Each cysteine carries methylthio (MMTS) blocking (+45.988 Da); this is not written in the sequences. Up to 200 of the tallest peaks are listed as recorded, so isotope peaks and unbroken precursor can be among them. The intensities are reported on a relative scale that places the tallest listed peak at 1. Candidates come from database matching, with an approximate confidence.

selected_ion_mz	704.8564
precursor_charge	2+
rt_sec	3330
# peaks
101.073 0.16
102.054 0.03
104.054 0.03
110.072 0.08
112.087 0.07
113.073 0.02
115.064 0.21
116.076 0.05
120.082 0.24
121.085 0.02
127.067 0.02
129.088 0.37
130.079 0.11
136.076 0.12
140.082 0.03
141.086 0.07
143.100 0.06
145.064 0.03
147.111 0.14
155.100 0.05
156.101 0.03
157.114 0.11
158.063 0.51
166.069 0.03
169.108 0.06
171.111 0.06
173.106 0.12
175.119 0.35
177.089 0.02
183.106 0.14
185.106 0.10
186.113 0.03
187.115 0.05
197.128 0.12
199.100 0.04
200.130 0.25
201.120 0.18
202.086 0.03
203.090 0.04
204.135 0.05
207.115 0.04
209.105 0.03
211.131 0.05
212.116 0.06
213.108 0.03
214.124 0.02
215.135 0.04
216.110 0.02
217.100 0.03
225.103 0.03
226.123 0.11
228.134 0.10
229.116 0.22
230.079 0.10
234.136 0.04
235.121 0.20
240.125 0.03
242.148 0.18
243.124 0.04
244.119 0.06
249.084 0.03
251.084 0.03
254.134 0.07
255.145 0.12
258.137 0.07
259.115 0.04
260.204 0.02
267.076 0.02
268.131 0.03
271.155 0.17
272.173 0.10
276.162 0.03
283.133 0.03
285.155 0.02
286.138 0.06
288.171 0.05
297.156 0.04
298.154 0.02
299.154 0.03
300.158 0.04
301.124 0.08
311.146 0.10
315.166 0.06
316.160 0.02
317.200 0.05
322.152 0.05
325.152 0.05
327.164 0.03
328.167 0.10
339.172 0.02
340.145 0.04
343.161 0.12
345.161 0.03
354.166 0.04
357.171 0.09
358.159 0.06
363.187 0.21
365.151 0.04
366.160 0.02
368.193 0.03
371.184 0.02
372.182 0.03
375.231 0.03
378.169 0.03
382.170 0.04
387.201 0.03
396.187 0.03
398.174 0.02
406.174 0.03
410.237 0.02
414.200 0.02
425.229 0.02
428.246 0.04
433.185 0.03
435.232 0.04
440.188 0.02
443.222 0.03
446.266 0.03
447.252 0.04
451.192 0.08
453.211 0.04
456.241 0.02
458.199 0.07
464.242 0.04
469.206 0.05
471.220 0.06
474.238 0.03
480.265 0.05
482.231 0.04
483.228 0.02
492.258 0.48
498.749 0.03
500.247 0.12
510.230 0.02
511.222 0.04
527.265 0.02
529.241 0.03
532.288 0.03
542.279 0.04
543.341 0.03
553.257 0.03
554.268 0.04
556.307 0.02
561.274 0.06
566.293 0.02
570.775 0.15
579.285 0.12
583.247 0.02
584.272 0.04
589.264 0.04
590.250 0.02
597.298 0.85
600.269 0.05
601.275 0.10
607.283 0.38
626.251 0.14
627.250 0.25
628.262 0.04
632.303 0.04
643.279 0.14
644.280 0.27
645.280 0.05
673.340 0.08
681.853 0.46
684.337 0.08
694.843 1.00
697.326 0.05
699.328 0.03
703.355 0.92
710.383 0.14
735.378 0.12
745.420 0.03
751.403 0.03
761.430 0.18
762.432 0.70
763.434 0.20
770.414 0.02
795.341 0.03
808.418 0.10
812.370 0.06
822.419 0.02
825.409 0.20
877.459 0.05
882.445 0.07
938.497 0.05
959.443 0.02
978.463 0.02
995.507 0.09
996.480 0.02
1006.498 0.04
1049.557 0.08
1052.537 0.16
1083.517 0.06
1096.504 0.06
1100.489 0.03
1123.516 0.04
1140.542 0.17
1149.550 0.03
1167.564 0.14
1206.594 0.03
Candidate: GALDGGIDIPHSEK, probability 50% / GALDGGLDIPHSEK, probability 50%
Leucine and isoleucine cannot be told apart here.
Precursor neutral mass: 1407.698 Da
Matched peaks (top candidate): y1 +K = 147.111; y3 +SE = 363.187; y4 +H = 500.247; y5 +P = 597.298; y6 +I = 710.383; y7 +D = 825.409; y8 +I = 938.497; y9 +G = 995.507; y10 +G = 1052.537; y11 +D = 1167.564; b3 +GAL = 242.148; b5 +DG = 414.200; b6 +G = 471.220; b8 +ID = 699.328; y4-H2O = 482.231; y5-H2O = 579.285; y11-H2O = 1149.550; b5-H2O = 396.187; b6-H2O = 453.211; b7-H2O = 566.293; a6 = 443.222; E immonium = 102.054; H immonium = 110.072

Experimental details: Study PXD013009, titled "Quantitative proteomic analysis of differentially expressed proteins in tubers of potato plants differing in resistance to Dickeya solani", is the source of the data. Sample organism: Solanum tuberosum. Experimental condition: material: tuber tissue. The peptides come from proteins digested with trypsin. Measured on Q Exactive.